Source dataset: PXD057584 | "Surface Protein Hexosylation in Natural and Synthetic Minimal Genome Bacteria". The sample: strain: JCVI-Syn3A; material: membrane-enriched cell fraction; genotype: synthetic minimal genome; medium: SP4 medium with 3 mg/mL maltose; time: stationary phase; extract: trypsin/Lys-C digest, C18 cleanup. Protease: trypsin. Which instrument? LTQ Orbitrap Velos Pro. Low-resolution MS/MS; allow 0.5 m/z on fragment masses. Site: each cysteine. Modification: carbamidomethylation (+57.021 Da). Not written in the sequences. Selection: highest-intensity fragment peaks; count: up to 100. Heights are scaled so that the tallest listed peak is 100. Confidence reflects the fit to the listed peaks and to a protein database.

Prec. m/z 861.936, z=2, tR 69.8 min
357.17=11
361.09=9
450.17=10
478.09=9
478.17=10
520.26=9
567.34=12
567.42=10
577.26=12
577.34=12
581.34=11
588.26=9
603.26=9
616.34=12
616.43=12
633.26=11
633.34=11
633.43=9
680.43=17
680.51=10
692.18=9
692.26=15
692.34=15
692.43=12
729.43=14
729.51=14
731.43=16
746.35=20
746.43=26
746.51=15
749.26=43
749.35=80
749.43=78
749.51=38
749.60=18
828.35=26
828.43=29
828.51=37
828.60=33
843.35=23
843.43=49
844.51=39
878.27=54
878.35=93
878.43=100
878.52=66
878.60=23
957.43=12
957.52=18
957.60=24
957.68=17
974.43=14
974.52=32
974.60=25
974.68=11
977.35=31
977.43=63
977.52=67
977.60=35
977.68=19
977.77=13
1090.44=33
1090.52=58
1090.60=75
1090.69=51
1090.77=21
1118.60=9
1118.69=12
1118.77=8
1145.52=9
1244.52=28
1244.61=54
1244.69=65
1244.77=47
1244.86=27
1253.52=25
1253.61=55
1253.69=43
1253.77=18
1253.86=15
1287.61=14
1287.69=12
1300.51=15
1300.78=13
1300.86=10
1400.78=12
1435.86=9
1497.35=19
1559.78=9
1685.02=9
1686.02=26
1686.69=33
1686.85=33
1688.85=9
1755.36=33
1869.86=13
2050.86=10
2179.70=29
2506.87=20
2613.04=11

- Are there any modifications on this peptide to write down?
  No modifications to list.

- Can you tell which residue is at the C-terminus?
  K, that is, lysine.

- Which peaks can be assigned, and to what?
  y7 at 577.34, y8 +D at 692.34, y9 +G at 749.35, y10 +E at 878.43, y11 +V at 977.52, y12 +L at 1090.60, y13 +Y at 1253.61, b3 +INE at 357.17, b5 +LY at 633.34, b6 +L at 746.43, b8 +VE at 974.52, y9-H2O at 731.43, b5-NH3 at 616.43, b6-NH3 at 729.43, b7-NH3 at 828.51, b8-NH3 at 957.60, b12-NH3 at 1287.61, b14-H2O at 1400.78, b16-NH3 at 1559.78, a10 at 1118.60

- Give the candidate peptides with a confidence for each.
  INELYLVEGDSAGGSAK
ID confidence: 90%